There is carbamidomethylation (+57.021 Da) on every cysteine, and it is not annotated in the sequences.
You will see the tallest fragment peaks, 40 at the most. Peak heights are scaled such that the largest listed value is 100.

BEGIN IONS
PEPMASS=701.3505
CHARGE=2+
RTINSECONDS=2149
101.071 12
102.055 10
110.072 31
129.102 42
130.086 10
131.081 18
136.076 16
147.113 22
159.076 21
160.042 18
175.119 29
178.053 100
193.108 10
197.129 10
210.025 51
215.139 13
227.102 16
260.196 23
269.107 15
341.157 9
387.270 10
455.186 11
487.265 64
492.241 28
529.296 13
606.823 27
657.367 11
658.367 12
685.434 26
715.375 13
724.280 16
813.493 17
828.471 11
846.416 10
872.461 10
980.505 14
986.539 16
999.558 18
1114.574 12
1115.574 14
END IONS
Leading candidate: SAEDGEQGQIVIR - 0.99
Mods: none
Molecular formula: C57H96N18O23
Calculated mass: 1400.6896 Da
Mass error: -2.2 ppm
Explained intensity: 23%
Cleavages seen: 7 of 12
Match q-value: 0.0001
Precursor neutral mass: 1400.686 Da
Residues whose order the peaks leave open: S1-A2, G5-E6, G8-I10, V11-I12
Ion assignments:
175.119  y1 +R
387.270  y3 +VI
685.434  y6 +GQI
813.493  y7 +Q
999.558  y9 +GE
1114.574  y10 +D
159.076  b2 +SA
131.081  a2
101.071  immonium Q
102.055  immonium E
1115.574  y10+i

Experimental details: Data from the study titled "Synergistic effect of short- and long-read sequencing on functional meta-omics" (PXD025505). Proteins co-extracted from frozen feces (Qiagen AllPrep, APP buffer precipitation); 1 µg run into one SDS gel band, in-gel reduction, alkylation and trypsin digestion; nanoLC-MS/MS with a 120 min gradient on a Q Exactive HF, data-dependent top-10. Conditions of this sample: organism: human gut metagenome; material: feces; clinical group: healthy; extract: protein fraction from sequential DNA/RNA/protein extraction, in-gel tryptic digest. The digesting enzyme was trypsin. Mass spectrometer used: Q Exactive HF.